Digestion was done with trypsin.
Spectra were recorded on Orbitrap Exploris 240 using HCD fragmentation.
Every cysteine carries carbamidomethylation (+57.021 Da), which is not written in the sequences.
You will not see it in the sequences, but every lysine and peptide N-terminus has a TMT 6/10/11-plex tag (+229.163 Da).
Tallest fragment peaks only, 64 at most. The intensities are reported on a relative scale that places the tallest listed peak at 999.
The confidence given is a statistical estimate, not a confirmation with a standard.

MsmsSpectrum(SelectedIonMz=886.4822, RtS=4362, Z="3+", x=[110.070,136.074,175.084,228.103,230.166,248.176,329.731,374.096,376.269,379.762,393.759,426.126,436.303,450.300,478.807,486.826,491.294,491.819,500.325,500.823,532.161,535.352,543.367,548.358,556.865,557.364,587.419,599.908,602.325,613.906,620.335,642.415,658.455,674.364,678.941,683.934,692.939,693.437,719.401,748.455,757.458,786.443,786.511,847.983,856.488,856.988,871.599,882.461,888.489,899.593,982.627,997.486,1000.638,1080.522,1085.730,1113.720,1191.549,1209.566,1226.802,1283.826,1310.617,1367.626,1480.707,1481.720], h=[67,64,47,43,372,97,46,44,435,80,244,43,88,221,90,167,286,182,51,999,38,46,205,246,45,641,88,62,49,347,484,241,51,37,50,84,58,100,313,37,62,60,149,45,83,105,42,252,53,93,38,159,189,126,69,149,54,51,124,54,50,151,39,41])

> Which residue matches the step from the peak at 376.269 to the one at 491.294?
The spacing comes out at 115.025. That corresponds to aspartate (D), residue mass 115.027.

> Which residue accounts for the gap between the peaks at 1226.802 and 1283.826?
A gap of 57.024 fits glycine (G), residue mass 57.021.

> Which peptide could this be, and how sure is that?
* KAQLTLLGTEM(+15.99)DYVEDK - 0.99

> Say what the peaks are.
376.269 y1, 491.294 y2, 620.335 y3, 719.401 y4, 882.461 y5, 997.486 y6, 587.419 b1, 658.455 b2, 329.731 b2 2+, 786.511 b3, 393.759 b3 2+, 899.593 b4, 450.300 b4 2+, 1000.638 b5, 500.823 b5 2+, 1113.720 b6, 557.364 b6 2+, 1226.802 b7, 613.906 b7 2+, 1283.826 b8, 642.415 b8 2+, 692.939 b9 2+, 757.458 b10 2+, 888.489 b12 2+, 602.325 y3-H2O, 1080.522 y7-CH4SO, 1209.566 y8-CH4SO, 1310.617 y9-CH4SO, 1367.626 y10-CH4SO, 1480.707 y11-CH4SO, 982.627 b5-H2O, 491.819 b5-H2O 2+, 548.358 b6-H2O 2+, 683.934 b9-H2O 2+, 748.455 b10-H2O 2+, 871.599 a4, 1085.730 a6, 426.126 internal M(+15.99)DY, 136.074 Y immonium, 230.166 cleaved tag, 1481.720 y11-CH4SO iso1